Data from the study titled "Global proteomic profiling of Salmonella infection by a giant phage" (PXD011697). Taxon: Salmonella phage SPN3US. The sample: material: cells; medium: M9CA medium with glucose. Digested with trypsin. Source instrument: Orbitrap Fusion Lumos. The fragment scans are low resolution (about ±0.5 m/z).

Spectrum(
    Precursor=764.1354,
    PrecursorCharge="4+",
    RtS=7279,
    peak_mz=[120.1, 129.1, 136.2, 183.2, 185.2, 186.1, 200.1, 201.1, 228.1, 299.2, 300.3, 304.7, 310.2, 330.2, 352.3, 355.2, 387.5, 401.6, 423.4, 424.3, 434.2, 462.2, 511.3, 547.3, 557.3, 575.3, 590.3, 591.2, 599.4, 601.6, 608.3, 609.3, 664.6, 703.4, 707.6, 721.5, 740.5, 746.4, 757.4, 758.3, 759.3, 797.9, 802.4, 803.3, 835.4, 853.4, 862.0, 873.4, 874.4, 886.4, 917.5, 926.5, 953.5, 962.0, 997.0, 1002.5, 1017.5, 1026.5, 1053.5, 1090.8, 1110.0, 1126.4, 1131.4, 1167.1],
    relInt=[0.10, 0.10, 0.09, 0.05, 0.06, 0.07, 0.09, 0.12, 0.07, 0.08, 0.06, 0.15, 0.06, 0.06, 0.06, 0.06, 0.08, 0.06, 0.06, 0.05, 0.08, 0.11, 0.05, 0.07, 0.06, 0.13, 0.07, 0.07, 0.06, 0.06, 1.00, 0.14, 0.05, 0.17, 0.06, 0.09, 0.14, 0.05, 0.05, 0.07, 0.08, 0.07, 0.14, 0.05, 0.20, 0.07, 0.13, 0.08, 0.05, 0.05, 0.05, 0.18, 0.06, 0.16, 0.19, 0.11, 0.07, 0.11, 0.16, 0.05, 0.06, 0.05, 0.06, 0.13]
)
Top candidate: GKEFIQVAEEAEQDFRDLLNIPSNYK
Chance of being right: 0.99
Mods: none | Chemical formula: C136H209N35O45 | Error: -0.6 ppm | Matched intensity: 70% | Bond coverage: 16 of 25 | Order not shown by the fragments: G1-K2, E3-F4, E12-Q13, D14-D17, N20-I21, S23-N24, Y25-K26
Fragment assignments: y5 at 608.3, y7 at 835.4, b17++ at 997.0, y15++ at 926.5, b6 at 703.4, y16++ at 962.0, b18++ at 1053.5, y5++ at 304.7, y12++ or b19+++ at 740.5, b7 at 802.4, y5 isotope at 609.3, b20++ or y20-H2O++ at 1167.1, b5 at 575.3, b4 at 462.2, y17++ at 1026.5, b9 at 1002.5, y1-H2O at 129.1, Imm-F at 120.1, y6 or b13-H2O++ at 721.5, Imm-Y at 136.2, a4 at 434.2, b8 at 873.4, y13++ at 797.9, a5 at 547.3, y5-H2O at 590.3, b2 at 186.1, y17-H2O++ at 1017.5, b19++ at 1110.0, y2 at 310.2, b5-H2O at 557.3, b10 at 1131.4, b7 isotope at 803.3, b8 isotope at 874.4, y4 at 511.3, y19++ at 1126.4